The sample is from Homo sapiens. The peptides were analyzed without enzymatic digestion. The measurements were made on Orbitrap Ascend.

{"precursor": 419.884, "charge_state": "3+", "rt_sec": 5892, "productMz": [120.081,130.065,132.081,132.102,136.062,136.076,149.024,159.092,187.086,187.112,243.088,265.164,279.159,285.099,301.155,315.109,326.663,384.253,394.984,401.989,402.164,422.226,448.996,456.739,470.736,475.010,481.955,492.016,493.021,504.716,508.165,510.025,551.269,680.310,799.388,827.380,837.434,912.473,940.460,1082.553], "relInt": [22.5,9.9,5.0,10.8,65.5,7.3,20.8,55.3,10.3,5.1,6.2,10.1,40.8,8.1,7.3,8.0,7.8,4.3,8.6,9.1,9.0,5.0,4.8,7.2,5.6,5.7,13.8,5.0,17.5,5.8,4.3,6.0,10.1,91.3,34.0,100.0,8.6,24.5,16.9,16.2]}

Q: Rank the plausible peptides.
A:
#1 RQHEEFIWL: high, 99%

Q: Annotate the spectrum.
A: 120.08 = Imm-F | 132.10 = y1 | 159.09 = Imm-W | 422.23 = b3 | 470.74 = b7 2+ | 551.27 = b4 | 680.31 = b5 | 799.39 = a6 | 827.38 = b6 | 912.47 = a7 | 940.46 = b7

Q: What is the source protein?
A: Sorting nexin-6 (SNX6, Q9UNH7), residues 68 to 76 (other genes whose proteins hold it: 1).

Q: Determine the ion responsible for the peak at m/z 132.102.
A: The signal at m/z 132.102 corresponds to y1, namely the last residue (L), charge 1+.

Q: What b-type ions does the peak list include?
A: b3, b4, b5, b6 and b7.